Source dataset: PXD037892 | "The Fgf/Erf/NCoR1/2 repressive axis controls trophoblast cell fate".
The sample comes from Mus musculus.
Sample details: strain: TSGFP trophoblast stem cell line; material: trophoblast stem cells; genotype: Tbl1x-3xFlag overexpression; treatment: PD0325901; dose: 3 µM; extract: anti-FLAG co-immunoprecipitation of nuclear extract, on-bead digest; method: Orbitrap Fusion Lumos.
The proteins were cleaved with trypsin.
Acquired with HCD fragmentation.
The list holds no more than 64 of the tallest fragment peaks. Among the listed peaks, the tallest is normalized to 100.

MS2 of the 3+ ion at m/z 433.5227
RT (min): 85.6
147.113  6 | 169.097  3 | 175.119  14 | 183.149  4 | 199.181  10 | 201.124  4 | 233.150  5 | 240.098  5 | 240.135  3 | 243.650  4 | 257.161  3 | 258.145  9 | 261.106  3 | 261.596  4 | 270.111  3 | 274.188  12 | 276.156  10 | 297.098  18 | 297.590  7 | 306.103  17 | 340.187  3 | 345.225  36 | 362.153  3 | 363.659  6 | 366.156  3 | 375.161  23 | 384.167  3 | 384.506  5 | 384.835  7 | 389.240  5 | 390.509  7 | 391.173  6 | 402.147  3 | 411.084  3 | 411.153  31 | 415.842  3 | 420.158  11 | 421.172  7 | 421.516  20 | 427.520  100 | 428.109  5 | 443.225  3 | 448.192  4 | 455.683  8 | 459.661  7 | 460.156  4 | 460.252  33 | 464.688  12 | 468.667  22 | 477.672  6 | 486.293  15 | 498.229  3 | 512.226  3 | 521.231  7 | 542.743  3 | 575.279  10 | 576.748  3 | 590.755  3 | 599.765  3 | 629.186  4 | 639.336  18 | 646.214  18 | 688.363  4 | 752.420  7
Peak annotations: 175.119 -> y1 | 201.124 -> internal-IS | 240.098 -> b2-18 | 257.161 -> y2-17 | 274.188 -> y2 | 345.225 -> y3 | 390.509 -> y10^3 | 421.172 -> y7^2 | 427.520 -> precursor-18^3 | 443.225 -> y4-17 | 455.683 -> y8-18^2 | 460.252 -> y4 | 464.688 -> y8^2 | 512.226 -> y9-18^2 | 521.231 -> y9^2 | 575.279 -> y5 | 576.748 -> y10-17^2 | 688.363 -> y6
First choice: EQISDIDDAVR with a calcium ion in place of two protons (+37.947 Da) (unlocalised)
Match confidence: fairly confident, 90%
Protein match: Activated RNA polymerase II transcriptional coactivator p15 (Sub1, P11031)
Position in protein: 115-125
Organism: Mus musculus
Measured neutral mass: 1297.546 Da